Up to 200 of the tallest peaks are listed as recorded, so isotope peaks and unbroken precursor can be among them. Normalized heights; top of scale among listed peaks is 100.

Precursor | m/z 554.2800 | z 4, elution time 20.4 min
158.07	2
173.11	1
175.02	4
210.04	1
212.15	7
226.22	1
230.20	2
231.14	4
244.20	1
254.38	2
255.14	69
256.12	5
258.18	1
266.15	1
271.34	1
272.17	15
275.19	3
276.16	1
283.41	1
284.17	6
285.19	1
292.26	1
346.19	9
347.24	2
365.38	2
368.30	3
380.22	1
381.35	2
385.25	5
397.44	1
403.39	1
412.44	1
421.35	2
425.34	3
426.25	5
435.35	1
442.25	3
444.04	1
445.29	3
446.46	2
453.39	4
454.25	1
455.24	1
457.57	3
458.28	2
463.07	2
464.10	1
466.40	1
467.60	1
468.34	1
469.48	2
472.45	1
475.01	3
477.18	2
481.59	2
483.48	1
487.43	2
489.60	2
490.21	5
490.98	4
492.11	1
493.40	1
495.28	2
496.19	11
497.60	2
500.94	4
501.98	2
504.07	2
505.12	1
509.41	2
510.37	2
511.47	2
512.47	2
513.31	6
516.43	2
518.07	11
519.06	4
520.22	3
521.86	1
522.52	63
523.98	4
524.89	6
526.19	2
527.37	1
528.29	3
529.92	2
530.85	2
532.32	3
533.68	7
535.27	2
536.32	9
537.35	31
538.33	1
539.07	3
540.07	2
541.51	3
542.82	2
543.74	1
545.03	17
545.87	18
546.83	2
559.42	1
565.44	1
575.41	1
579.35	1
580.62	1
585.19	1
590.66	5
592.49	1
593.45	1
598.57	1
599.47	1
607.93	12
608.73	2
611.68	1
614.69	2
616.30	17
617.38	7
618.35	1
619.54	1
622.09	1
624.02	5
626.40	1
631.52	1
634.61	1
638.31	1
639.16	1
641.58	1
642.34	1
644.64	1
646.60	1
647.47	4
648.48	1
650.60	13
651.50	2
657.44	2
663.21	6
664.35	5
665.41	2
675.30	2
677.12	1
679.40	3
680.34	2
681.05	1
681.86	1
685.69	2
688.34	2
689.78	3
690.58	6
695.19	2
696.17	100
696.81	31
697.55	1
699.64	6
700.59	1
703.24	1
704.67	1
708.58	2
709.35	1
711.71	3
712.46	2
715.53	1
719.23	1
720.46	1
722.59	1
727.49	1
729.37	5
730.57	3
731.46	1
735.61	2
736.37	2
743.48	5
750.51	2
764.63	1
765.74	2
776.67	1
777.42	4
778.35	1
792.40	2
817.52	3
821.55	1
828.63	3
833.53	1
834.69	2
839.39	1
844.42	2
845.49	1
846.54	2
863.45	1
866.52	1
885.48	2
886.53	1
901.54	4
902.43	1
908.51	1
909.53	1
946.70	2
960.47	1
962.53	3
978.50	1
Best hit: KHGGPADEERHVGDLGNVAAGK 0.99
Modifications: none; Elemental formula: C92H148N32O32; Backbone bonds with an ion: 12 of 21; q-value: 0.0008; Precursor neutral mass: 2213.091 Da; Stretches of unproven order: G3-P5, A6-D7, E8-H11, G16-N17, A20-K22
Peak identities:
275.19	y3
346.19	y4
445.29	y5
477.18	b5
496.19	b14+++
518.07	y15+++
607.93	b11++
616.30	y7
617.38	y7 M+1
650.60	y20+++
663.21	b7
696.17	y21+++
729.37	y8
844.42	y9
845.49	y9 M+1
901.54	y10
902.43	y10 M+1

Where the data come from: Taxonomy: Rattus norvegicus. Experimental condition: strain: Brown Norway; material: retina. Proteins were digested with trypsin. The instrument in this experiment was LTQ Orbitrap Velos. Fragment masses are of low resolution, good to about 0.5 m/z.